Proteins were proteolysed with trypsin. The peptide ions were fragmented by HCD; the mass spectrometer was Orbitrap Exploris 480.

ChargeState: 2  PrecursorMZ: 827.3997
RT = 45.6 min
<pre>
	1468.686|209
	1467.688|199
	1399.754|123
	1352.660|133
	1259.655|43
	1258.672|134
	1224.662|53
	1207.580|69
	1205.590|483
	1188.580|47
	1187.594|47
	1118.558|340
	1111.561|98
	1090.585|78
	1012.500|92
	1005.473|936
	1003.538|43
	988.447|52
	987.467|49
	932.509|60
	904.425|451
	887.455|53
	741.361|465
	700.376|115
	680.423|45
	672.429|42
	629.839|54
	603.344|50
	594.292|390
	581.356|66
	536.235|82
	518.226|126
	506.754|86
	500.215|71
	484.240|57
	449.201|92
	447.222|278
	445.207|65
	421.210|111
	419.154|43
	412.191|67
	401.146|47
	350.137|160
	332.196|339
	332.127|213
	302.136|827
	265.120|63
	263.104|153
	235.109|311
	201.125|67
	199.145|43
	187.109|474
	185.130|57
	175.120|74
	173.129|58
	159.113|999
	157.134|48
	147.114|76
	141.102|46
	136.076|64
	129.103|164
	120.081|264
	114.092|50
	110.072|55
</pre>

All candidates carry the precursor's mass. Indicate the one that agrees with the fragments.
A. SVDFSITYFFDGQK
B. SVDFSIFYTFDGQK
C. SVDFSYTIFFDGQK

It's A: SVDFSITYFFDGQK.

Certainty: 0.99
Annotation: 147.114 [y1] | 332.196 [y3] | 447.222 [y4] | 594.292 [y5] | 741.361 [y6] | 904.425 [y7] | 1005.473 [y8] | 1118.558 [y9] | 1205.590 [y10] | 1352.660 [y11] | 1467.688 [y12] | 187.109 [b2] | 302.136 [b3] | 449.201 [b4] | 536.235 [b5] | 1207.580 [b10] | 129.103 [y1-H2O] | 987.467 [y8-H2O] | 988.447 [y8-NH3] | 518.226 [b5-H2O] | 159.113 [a2] | 421.210 [a4] | 173.129 [int SI-CO] | 201.125 [int SI] | 235.109 [int FS] | 263.104 [int DF] | 265.120 [int TY] | 332.127 [int DFS-H2O] | 350.137 [int DFS] | 412.191 [int TYF] | 120.081 [immonium F] | 136.076 [immonium Y] | 1468.686 [y12 isotope]